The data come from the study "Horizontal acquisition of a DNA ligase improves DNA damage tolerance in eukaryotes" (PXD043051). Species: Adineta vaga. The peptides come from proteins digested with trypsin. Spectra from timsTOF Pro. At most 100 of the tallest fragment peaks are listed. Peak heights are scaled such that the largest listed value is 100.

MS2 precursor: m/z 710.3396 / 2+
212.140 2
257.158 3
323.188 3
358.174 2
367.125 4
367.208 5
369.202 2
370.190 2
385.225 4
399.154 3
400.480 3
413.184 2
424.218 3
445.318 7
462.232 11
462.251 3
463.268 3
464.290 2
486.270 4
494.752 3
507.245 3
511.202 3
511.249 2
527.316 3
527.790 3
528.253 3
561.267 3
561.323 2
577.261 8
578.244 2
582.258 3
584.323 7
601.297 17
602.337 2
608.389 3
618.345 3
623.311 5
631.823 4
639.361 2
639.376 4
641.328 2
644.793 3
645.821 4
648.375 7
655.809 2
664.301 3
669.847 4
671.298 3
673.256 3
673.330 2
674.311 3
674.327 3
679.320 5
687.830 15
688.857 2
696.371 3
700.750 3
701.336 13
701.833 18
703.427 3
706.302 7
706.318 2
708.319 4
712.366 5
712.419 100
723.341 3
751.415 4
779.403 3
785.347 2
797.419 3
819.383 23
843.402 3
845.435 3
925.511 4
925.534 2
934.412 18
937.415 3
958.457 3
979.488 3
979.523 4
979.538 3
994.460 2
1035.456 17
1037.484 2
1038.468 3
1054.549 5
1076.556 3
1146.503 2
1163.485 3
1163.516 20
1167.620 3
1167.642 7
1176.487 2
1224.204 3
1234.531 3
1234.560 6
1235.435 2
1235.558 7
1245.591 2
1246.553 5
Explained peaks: y4 462.232, y5 577.261, y6 706.302, y7 819.383, y8 934.412, y9 1035.456, y10 1163.516, y10++ 582.258, y11 1234.560, b2 257.158, b3 385.225, b4 486.270, b5 601.297, b8 958.457, y3-NH3 358.174, y10-NH3 1146.503, b3-H2O 367.208, b6-H2O 696.371, prec-H2O++ 701.336, prec-NH3++ 701.833, y11 isotope 1235.558
Best hit: K[Carbamidomethyl]AQTDLEDSAER
Certainty: 85%
Other candidates: [Carbamidomethyl]-KAQTDLEDSAER (confidence 5%)
The peaks do not settle the modification site.
Modifications: carbamidomethylation on K1; Molecular formula: C56H94N18O25; Intensity explained: 35%; Observed mass: 1418.665 Da